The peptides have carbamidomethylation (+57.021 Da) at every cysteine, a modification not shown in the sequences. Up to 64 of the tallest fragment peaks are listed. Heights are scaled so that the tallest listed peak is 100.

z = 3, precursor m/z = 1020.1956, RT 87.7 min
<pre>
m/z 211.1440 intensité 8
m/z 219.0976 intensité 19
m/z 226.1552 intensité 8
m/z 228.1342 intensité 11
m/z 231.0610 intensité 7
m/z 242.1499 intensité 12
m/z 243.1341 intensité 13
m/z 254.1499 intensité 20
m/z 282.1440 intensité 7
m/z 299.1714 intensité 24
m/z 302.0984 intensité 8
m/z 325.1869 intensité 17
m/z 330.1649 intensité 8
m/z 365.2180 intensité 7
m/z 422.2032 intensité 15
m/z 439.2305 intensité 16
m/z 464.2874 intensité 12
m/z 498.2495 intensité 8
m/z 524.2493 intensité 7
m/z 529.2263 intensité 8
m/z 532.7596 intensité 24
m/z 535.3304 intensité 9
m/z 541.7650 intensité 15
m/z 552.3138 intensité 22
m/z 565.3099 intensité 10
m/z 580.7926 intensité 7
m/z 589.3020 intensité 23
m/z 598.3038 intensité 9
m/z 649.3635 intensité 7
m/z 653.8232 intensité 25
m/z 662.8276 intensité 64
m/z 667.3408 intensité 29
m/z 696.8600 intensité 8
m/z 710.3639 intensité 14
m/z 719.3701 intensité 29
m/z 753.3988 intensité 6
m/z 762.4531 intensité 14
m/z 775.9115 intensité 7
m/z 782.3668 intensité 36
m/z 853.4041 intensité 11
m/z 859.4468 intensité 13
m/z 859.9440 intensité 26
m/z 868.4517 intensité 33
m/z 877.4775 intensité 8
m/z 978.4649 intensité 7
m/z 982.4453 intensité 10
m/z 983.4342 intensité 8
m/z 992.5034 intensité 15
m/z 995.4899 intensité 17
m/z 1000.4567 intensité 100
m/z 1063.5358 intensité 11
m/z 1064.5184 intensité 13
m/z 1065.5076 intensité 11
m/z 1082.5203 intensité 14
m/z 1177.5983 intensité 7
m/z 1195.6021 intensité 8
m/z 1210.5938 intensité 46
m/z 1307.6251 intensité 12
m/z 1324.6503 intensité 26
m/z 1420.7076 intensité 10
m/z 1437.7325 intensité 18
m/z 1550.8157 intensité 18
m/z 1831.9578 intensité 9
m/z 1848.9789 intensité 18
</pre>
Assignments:
int. LP	211.14
y2	219.10
b2	228.13
int. DD	231.06
int. LQ	242.15
int. LE	243.13
int. PGV	254.15
int. LQG	299.17
int. DDA	302.10
int. PGVA	325.19
int. SLE	330.16
int. PLPG	365.22
int. HIST	439.23
int. PLPGV	464.29
b11++	498.25
b12-H2O++	532.76
b12++	541.77
int. PGVANL	552.31
b5	565.31
b13-H2O++	589.30
b13++	598.30
b14-H2O++	653.82
b14++	662.83
b15-H2O++	710.36
b15++	719.37
b16++	775.91
b18-H2O++	859.45
b18-NH3++	859.94
b18++	868.45
b11-NH3	978.46
y10-H2O	982.45
y10-NH3	983.43
b11	995.49
y10	1000.46
b12-H2O	1064.52
b12	1082.52
b13-H2O	1177.60
b13	1195.60
y12	1210.59
b14-NH3	1307.63
b14	1324.65
b15-NH3	1420.71
b15	1437.73
b16	1550.82
b19-NH3	1831.96
b19	1848.98
Peptide call: QVSHISTGGGASLELLQGLPLPGVANLDDAE
Probability: 0.90
Could also be: n/a
Modifications: none
Monoisotopic mass: 3057.5619 Da
Mass error: +1.0 ppm
Bond coverage: 12 of 30
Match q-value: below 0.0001
Source protein: Phosphoglycerate kinase (EHI_188180, C4M192)
Residues: 385-415
Precursor neutral mass: 3057.565 Da
Stretches of unproven order: Q1-V2, S3-I5, S6-A11, Q17-G18, P20-L21, P22-D29, A30-E31

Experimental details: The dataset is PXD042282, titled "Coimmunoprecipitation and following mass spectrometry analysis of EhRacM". The biological source of the sample is Entamoeba histolytica HM-1:IMSS. Peptides were generated by digestion with trypsin. Tandem mass spectra were obtained on Orbitrap Fusion Lumos.